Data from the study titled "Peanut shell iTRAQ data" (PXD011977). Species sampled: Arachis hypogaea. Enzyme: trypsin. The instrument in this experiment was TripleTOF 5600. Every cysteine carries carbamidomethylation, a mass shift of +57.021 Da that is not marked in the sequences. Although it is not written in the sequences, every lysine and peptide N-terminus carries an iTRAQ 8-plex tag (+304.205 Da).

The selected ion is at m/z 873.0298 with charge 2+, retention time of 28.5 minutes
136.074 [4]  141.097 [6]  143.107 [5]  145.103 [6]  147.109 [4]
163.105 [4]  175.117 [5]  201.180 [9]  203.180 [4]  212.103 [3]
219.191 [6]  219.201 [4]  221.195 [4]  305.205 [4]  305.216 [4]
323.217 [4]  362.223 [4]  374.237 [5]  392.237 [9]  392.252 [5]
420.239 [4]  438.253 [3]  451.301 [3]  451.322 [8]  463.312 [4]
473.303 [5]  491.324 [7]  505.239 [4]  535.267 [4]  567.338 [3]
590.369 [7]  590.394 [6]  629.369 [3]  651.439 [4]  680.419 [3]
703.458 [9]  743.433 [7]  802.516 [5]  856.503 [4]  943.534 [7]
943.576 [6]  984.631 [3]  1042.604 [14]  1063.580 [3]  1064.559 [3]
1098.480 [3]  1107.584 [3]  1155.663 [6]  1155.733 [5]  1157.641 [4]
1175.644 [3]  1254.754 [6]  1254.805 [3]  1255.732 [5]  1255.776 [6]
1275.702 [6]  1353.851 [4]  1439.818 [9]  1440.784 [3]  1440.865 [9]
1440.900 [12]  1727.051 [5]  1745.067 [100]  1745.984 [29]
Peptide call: SVVLVSIGGNQVIR - 0.99
Mods: only the fixed ones; Elemental formula: C70[13C]7H137N22[15N]O22; Theoretical neutral mass: 1744.0514 Da; Matched intensity: 24%; Backbone bonds with an ion: 8 of 13; From protein: Urease (Ahy_B10g101599, A0A444X006); Residues: 209-222; Species: Arachis hypogaea; Precursor neutral mass: 1744.045 Da
Peak labels:
136.074 [4](?)  141.097 [6](?)  143.107 [5](?)  145.103 [6](?)  147.109 [4](?)
163.105 [4](?)  175.117 [5](y1)  201.180 [9](?)  203.180 [4](?)  212.103 [3](?)
219.191 [6](?)  219.201 [4](?)  221.195 [4](?)  305.205 [4](?)  305.216 [4](?)
323.217 [4](?)  362.223 [4](?)  374.237 [5](?)  392.237 [9](b1)  392.252 [5](?)
420.239 [4](y8-NH3++)  438.253 [3](?)  451.301 [3](?)  451.322 [8](?)  463.312 [4](a2)
473.303 [5](b2-H2O)  491.324 [7](?)  505.239 [4](?)  535.267 [4](?)  567.338 [3](?)
590.369 [7](b3)  590.394 [6](?)  629.369 [3](y5)  651.439 [4](?)  680.419 [3](?)
703.458 [9](b4)  743.433 [7](?)  802.516 [5](b5)  856.503 [4](y8)  943.534 [7](y9)
943.576 [6](?)  984.631 [3](b7-H2O)  1042.604 [14](y10)  1063.580 [3](?)  1064.559 [3](?)
1098.480 [3](?)  1107.584 [3](?)  1155.663 [6](y11)  1155.733 [5](?)  1157.641 [4](?)
1175.644 [3](?)  1254.754 [6](y12)  1254.805 [3](?)  1255.732 [5](?)  1255.776 [6](?)
1275.702 [6](?)  1353.851 [4](?)  1439.818 [9](b12-H2O)  1440.784 [3](?)  1440.865 [9](b12-NH3)
1440.900 [12](?)  1727.051 [5](?)  1745.067 [100](?)  1745.984 [29](?)